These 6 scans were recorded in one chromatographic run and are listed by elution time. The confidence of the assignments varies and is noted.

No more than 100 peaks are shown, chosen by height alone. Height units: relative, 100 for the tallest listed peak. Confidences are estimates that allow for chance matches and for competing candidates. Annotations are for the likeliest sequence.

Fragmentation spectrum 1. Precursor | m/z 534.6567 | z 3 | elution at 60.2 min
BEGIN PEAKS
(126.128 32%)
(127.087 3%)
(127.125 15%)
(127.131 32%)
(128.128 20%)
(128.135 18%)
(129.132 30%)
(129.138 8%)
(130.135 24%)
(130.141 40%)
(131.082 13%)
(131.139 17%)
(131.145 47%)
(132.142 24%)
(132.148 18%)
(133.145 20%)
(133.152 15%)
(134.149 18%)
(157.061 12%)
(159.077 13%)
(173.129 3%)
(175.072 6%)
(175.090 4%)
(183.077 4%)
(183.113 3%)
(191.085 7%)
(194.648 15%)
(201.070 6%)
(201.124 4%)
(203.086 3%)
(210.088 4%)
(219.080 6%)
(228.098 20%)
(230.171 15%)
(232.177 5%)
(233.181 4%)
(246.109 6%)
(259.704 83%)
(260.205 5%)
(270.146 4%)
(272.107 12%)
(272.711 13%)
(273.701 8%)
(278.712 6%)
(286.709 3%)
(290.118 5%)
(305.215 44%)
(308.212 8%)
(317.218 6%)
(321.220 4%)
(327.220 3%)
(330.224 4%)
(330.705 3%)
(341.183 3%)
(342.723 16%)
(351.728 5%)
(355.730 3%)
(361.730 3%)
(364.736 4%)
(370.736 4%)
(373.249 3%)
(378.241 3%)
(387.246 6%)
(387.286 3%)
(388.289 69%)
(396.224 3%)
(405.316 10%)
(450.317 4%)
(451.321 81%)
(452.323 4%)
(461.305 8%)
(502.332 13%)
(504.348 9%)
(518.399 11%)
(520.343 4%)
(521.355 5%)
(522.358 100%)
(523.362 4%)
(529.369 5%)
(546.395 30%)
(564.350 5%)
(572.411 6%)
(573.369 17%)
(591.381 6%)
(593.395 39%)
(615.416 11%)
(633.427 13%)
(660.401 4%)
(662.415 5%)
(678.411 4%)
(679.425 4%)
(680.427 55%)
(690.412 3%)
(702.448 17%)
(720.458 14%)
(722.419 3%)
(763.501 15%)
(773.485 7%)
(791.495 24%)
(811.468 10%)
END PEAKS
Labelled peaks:
y1	451.32
y2	522.36
y3	593.40
y4	680.43
y5	811.47
b2	546.40
b2(2+)	273.70
b3	633.43
b3(2+)	317.22
b4	720.46
b5	791.50
y2-H2O	504.35
y4-H2O	662.42
b2-NH3	529.37
b3-H2O	615.42
b3-H2O(2+)	308.21
b4-H2O	702.45
b4-H2O(2+)	351.73
b5-H2O	773.49
b5-H2O(2+)	387.25
a1	405.32
a2	518.40
a5	763.50
internal-SA-CO	131.08
internal-SS-H2O	157.06
internal-SA	159.08
internal-LS-CO	173.13
internal-SS	175.07
internal-AM-CO	175.09
internal-LS-H2O	183.11
internal-MS-CO	191.09
internal-MS-H2O	201.07
internal-LS	201.12
internal-AM	203.09
internal-MS	219.08
internal-SSA-H2O	228.10
internal-SSA	246.11
internal-SAM-H2O	272.11
internal-SAM	290.12
tag ion	305.22
reporter	126.13
reporter	127.13
reporter	127.13
reporter	128.13
reporter	128.14
reporter	129.13
reporter	129.14
reporter	130.14
reporter	130.14
reporter	131.14
reporter	131.15
reporter	132.14
reporter	132.15
reporter	133.15
reporter	133.15
reporter	134.15
y1 M+1	452.32
y2 M+1	523.36
Peptide matches:
1. K[+304.2071]LSSAMSAAK[+304.2071] | 0.90
2. [+304.2071]-KLSSAMSAAK[+304.2071] | 0.05
The doubt is over which residue is modified.
Modifications: a TMTpro tag on K1 and a TMTpro tag on K10 | Precursor error: +0.9 ppm | Explained intensity: 73% | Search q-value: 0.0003 | Protein: Malate dehydrogenase, cytoplasmic (Mdh1, P14152) | Species: Mus musculus

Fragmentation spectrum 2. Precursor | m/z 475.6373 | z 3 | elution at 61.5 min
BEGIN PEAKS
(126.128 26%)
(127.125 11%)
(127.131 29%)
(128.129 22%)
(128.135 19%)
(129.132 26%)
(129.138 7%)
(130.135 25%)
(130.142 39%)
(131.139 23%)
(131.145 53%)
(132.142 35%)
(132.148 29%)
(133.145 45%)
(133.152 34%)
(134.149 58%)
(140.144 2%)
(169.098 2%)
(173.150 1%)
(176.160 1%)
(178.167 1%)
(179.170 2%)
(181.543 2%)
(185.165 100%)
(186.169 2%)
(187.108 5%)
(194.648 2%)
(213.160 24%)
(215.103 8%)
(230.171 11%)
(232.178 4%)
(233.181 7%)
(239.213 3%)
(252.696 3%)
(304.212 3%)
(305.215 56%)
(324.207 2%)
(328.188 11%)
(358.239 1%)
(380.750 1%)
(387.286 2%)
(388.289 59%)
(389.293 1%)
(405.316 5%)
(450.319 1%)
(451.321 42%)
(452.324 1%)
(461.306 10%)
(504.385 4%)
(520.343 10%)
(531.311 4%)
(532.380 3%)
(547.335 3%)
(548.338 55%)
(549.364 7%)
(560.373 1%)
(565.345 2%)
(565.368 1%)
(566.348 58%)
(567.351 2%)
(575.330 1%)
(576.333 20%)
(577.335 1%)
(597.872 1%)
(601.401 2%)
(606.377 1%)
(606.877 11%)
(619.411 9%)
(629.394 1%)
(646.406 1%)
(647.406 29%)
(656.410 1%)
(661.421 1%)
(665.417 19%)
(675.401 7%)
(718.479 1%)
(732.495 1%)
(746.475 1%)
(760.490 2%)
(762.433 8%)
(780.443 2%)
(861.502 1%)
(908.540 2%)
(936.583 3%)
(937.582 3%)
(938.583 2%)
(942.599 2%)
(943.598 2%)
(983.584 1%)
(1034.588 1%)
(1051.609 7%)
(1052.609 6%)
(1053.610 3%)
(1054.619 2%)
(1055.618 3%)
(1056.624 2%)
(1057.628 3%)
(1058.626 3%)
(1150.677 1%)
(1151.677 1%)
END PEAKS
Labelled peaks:
y1	451.32
y2	566.35
y3	665.42
y4(2+)	549.36
y5(2+)	606.88
y6(2+)	656.41
b2	213.16
b3	328.19
b4	760.49
b4(2+)	380.75
y2-H2O	548.34
y3-H2O	647.41
y3-H2O(2+)	324.21
y5-H2O(2+)	597.87
a2	185.17
a4	732.50
internal-VD-CO	187.11
internal-VD	215.10
internal-K[+304.2071]V-CO	504.39
internal-K[+304.2071]V	532.38
internal-VDK[+304.2071]V	746.48
internal-DK[+304.2071]VD	762.43
tag ion	305.22
reporter	126.13
reporter	127.13
reporter	127.13
reporter	128.13
reporter	128.14
reporter	129.13
reporter	129.14
reporter	130.14
reporter	130.14
reporter	131.14
reporter	131.15
reporter	132.14
reporter	132.15
reporter	133.15
reporter	133.15
reporter	134.15
a2 M+1	186.17
y1 M+1	452.32
y2 M+1	567.35
Peptide matches:
1. LVDK[+304.2071]VDK[+304.2071] | 0.99
Modifications: a TMTpro tag on K4 and a TMTpro tag on K7 | Precursor error: +0.4 ppm | Explained intensity: 80% | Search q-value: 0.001 | Protein: Protein kinase C and casein kinase substrate in neurons protein 1 (Pacsin1, Q61644) | Species: Mus musculus

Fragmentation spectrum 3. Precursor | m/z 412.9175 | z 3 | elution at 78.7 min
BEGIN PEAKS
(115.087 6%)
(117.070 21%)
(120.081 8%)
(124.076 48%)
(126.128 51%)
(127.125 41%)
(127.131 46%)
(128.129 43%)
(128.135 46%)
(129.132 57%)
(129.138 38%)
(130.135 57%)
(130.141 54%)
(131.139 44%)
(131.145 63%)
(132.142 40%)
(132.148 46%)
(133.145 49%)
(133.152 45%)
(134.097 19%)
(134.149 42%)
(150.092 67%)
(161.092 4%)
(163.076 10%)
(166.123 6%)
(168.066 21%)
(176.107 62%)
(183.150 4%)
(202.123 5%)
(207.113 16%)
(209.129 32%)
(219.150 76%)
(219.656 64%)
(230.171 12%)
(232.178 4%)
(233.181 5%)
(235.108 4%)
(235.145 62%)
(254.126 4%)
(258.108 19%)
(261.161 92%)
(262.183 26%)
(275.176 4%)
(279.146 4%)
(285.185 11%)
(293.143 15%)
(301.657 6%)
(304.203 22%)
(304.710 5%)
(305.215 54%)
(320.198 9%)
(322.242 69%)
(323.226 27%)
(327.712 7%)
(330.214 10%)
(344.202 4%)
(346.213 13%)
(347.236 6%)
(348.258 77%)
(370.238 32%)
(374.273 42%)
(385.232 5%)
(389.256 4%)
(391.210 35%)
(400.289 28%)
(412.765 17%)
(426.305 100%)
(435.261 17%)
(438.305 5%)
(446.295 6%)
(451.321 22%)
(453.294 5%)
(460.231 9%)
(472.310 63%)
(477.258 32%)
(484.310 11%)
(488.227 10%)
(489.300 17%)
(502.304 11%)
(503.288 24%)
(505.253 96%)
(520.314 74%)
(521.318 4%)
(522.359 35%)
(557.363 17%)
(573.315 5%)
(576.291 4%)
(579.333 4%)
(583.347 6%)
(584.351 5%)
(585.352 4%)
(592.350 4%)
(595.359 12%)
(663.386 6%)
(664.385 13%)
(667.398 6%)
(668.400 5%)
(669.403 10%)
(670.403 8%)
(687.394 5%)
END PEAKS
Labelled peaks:
y1	451.32
y2	522.36
b2	235.11
b3	391.21
b4	505.25
b5(2+)	301.66
b4-NH3	488.23
b5-NH3(2+)	293.14
a2	207.11
a4	477.26
imm F	120.08
tag ion	305.22
reporter	126.13
reporter	127.13
reporter	127.13
reporter	128.13
reporter	128.14
reporter	129.13
reporter	129.14
reporter	130.14
reporter	130.14
reporter	131.14
reporter	131.15
reporter	132.14
reporter	132.15
reporter	133.15
reporter	133.15
reporter	134.15
Peptide matches:
1. SFRNPLAK[+304.2071] | 0.80

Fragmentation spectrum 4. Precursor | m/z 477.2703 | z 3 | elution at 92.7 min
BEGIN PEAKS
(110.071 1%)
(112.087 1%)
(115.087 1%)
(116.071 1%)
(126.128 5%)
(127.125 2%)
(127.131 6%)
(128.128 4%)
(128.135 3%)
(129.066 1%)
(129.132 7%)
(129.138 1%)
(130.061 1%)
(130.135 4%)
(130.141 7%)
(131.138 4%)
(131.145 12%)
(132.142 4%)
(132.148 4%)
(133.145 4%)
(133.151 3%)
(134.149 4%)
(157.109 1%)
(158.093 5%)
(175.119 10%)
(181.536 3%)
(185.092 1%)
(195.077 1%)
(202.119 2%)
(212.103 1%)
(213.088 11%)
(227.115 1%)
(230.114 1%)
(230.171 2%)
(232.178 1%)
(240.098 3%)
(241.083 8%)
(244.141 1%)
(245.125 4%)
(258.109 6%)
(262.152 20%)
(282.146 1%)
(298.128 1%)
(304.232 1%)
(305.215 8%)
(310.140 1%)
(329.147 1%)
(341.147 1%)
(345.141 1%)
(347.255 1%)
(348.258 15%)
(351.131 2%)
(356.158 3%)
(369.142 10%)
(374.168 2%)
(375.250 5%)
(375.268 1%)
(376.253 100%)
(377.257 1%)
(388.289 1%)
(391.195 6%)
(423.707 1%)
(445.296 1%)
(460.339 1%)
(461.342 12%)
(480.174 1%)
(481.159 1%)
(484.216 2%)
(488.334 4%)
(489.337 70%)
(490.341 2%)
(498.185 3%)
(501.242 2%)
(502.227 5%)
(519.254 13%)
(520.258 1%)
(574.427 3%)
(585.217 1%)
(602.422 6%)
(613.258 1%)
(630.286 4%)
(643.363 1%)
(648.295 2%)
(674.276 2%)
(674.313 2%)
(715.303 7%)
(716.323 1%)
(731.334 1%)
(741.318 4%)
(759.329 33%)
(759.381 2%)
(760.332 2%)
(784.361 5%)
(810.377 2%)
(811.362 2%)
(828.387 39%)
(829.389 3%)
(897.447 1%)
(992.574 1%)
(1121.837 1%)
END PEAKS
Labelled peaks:
y1	175.12
y2	262.15
y3	391.20
y4	519.25
y5	648.30
y6	731.33
y7	828.39
b1	376.25
b2	489.34
b3	602.42
y1-H2O	157.11
y1-NH3	158.09
y2-H2O	244.14
y2-NH3	245.13
y3-NH3	374.17
y4-H2O	501.24
y4-NH3	502.23
y5-H2O	630.29
y7-H2O	810.38
y7-NH3	811.36
a1	348.26
a2	461.34
a3	574.43
internal-T[-18.0106]E-CO	185.09
internal-T[-18.0106]E-H2O	195.08
internal-T[-18.0106]E	213.09
internal-EQ-CO	230.11
internal-EQ-H2O	240.10
internal-EQ	258.11
internal-PT[-18.0106]E	310.14
internal-T[-18.0106]EQ	341.15
internal-QES	345.14
imm R-NH3	112.09
tag ion	305.22
reporter	126.13
reporter	127.13
reporter	127.13
reporter	128.13
reporter	128.14
reporter	129.13
reporter	129.14
reporter	130.14
reporter	130.14
reporter	131.14
reporter	131.15
reporter	132.14
reporter	132.15
reporter	133.15
reporter	133.15
reporter	134.15
b1 M+1	377.26
b2 M+1	490.34
y4 M+1	520.26
y7 M+1	829.39
Peptide matches:
1. [+304.2071]-ALLPT[-18.0106]EQESR | 0.85
Modifications: a TMTpro tag on the N-terminus and dehydration on T5 | Precursor error: -0.5 ppm | Explained intensity: 78% | Protein: PHD finger protein 24 (Phf24, Q80TL4) | Species: Mus musculus

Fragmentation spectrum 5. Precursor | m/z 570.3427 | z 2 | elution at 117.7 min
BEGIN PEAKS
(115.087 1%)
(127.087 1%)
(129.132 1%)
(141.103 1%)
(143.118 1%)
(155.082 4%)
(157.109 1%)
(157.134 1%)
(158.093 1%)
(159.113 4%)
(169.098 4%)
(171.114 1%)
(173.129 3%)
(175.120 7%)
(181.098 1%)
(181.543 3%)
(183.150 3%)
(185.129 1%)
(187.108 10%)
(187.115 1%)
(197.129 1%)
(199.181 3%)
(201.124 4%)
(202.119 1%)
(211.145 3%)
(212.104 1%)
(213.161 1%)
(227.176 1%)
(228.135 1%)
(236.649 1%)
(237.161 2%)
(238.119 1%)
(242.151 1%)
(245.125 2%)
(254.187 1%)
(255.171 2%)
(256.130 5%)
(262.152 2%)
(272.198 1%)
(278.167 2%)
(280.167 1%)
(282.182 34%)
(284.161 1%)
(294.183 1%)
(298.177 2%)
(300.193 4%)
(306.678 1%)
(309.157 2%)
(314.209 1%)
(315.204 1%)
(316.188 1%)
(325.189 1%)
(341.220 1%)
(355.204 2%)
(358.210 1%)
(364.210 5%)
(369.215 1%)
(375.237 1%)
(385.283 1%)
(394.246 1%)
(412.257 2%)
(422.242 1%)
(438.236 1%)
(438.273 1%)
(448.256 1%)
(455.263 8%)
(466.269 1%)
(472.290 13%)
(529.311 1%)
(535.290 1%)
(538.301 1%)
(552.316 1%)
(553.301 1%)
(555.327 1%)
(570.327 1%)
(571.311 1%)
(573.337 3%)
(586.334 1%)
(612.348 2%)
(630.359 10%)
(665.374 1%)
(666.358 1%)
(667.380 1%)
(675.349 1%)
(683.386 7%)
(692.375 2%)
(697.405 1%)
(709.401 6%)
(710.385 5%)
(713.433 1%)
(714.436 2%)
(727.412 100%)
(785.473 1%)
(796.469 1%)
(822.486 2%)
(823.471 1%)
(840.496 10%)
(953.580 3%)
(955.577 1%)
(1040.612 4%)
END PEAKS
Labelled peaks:
y1	175.12
y2	262.15
y3	375.24
y4	472.29
y5	573.34
y6	630.36
y7	727.41
y7(2+)	364.21
y8	840.50
y9	953.58
y10	1040.61
b2	187.11
b3	300.19
y1-H2O	157.11
y1-NH3	158.09
y2-NH3	245.13
y3-NH3	358.21
y4-NH3	455.26
y5-H2O	555.33
y5-H2O(2+)	278.17
y6-H2O	612.35
y6-H2O(2+)	306.68
y7-H2O	709.40
y7-NH3	710.39
y7-H2O(2+)	355.20
y8-H2O	822.49
y8-NH3	823.47
b2-H2O	169.10
b3-H2O	282.18
a2	159.11
a3	272.20
internal-PG-CO	127.09
internal-PG	155.08
internal-SI-CO	173.13
internal-LP-CO	183.15
internal-IL-CO	199.18
internal-SI	201.12
internal-LP	211.15
internal-IL	227.18
internal-PGT-H2O	238.12
internal-PGT	256.13
internal-PLS-H2O	280.17
internal-PLS	298.18
internal-SIL	314.21
internal-LPGT	369.22
internal-PGTPL	466.27
internal-PGTPLS	553.30
reporter	129.13
Peptide matches:
1. VSILPGTPLSR | 0.99
Modifications: none | Precursor error: -0.1 ppm | Explained intensity: 84% | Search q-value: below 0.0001 | Protein: Calcium-activated potassium channel subunit alpha-1 (Kcnma1, Q08460) | Species: Mus musculus

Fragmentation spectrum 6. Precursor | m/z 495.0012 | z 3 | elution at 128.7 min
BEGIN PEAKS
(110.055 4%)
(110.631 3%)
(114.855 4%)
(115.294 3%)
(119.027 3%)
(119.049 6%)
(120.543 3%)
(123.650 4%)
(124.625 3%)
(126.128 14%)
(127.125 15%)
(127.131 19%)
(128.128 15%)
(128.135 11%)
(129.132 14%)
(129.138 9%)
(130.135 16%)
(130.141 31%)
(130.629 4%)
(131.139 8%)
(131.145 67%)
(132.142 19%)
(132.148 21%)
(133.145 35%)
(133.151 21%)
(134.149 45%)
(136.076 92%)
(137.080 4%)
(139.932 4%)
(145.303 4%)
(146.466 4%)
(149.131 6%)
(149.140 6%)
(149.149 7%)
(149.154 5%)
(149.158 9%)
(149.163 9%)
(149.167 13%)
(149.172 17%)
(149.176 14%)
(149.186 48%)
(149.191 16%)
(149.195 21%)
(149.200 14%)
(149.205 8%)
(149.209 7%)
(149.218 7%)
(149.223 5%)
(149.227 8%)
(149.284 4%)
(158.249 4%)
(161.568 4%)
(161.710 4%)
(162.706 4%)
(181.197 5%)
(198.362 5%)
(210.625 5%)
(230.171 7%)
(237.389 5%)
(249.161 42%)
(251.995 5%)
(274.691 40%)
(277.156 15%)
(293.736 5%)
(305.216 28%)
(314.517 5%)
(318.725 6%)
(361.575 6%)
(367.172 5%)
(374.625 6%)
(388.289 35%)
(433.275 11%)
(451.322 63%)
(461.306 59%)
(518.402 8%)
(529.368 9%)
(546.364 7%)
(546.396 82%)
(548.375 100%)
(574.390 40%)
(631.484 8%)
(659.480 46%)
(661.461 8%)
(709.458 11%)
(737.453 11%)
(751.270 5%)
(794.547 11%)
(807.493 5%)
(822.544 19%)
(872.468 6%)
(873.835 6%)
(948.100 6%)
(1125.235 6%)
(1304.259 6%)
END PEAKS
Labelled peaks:
y1	451.32
y2	548.38
y2(2+)	274.69
y3	661.46
b2	546.40
b3	659.48
b4	822.54
y4-NH3	807.49
b2-NH3	529.37
a2	518.40
a3	631.48
a4	794.55
internal-LY-CO	249.16
internal-LY	277.16
internal-K[+304.2071]LY	709.46
imm Y	136.08
tag ion	305.22
reporter	126.13
reporter	127.13
reporter	127.13
reporter	128.13
reporter	128.14
reporter	129.13
reporter	129.14
reporter	130.14
reporter	130.14
reporter	131.14
reporter	131.15
reporter	132.14
reporter	132.15
reporter	133.15
reporter	133.15
reporter	134.15
imm Y M+1	137.08
Peptide matches:
1. LK[+304.2071]LYLPK[+304.2071] | 0.95
Modifications: a TMTpro tag on K2 and a TMTpro tag on K7 | Precursor error: -0.9 ppm | Explained intensity: 63% | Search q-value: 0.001 | Protein: Staphylococcal nuclease domain-containing protein 1 (Snd1, Q78PY7) | Species: Mus musculus

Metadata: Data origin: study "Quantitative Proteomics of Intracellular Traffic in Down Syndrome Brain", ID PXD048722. Taxon: Mus musculus. The study asks whether chronic fluoxetine treatment in young adulthood changes the synaptic proteome of the cerebral cortex in the Ts65Dn Down syndrome mouse model compared with euploid littermates. Male trisomic and euploid mice received fluoxetine or water from 28 to 88 days of age (4 per group), and synaptic fractions were compared by multiplexed quantitative proteomics. Cortex synaptic (Triton-insoluble) fraction; urea/thiourea extraction, barocycler trypsin digestion, TMTpro 16plex labelling, high-pH reversed-phase fractionation with concatenation; nanoLC C18 on Orbitrap Eclipse with FAIMS (CV -45/-60/-75), HCD MS2. Conditions of this sample: strain: Ts65Dn x B6C3F1 offspring; material: cerebral cortex synaptic fraction; extract: Triton-insoluble synaptic fraction. Proteolysis was carried out with trypsin.